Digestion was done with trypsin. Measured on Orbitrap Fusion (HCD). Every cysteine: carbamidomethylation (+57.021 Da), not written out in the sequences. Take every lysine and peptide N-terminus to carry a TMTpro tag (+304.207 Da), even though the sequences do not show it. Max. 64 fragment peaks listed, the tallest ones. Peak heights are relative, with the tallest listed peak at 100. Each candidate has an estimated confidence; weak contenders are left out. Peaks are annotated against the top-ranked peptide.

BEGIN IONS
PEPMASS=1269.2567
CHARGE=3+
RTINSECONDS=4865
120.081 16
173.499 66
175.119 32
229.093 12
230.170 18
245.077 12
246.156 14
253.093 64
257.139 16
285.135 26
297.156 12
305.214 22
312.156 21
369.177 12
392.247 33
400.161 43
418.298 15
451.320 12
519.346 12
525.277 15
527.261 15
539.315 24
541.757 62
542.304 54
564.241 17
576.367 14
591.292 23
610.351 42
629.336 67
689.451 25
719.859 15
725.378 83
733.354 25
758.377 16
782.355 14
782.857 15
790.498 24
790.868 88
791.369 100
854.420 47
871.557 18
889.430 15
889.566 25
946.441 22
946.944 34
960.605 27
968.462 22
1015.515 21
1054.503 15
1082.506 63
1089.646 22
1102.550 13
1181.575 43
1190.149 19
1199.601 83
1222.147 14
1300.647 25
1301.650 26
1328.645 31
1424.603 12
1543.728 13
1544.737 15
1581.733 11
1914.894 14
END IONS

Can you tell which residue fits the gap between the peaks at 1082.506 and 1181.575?
The residue mass of valine (V) is 99.068, which matches the gap of 99.069.

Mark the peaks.
175.119 [y1], 246.156 [y2], 542.304 [y5], 629.336 [y6], 758.377 [y7], 1015.515 [y10], 1102.550 [y11], 1199.601 [y12], 1300.647 [y13], 1543.728 [y15], 1914.894 [y18], 392.247 [b1], 539.315 [b2], 610.351 [b3], 725.378 [b4], 854.420 [b5], 968.462 [b6], 1082.506 [b7], 1181.575 [b8], 1328.645 [b9], 733.354 [b10++], 790.868 [b11++], 946.441 [b14++], 525.277 [y5-NH3], 782.355 [b11-NH3++], 229.093 [internal NN], 245.077 [internal DE], 253.093 [internal HD], 257.139 [internal FH-CO], 285.135 [internal FH], 297.156 [internal PAQ], 312.156 [internal DPV], 369.177 [internal PVDG], 400.161 [internal FHD], 120.081 [imm F], 305.214 [tag ion], 782.857 [b11-NH3++ isotope], 791.369 [b11++ isotope], 946.944 [b14++ isotope], 1301.650 [y13 isotope], 1544.737 [y15 isotope]

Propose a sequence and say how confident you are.
SFADENNVFHDPVDGWQNETPSGSLESPAQAR
Estimated probability: 0.99
Other possibilities: none

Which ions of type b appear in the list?
b1, b2, b3, b4, b5, b6, b7, b8, b9, b10, b11 and b14.

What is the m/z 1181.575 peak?
mz=1181.575; ion=b8; description=the first 8 residues (SFADENNV), charge 1+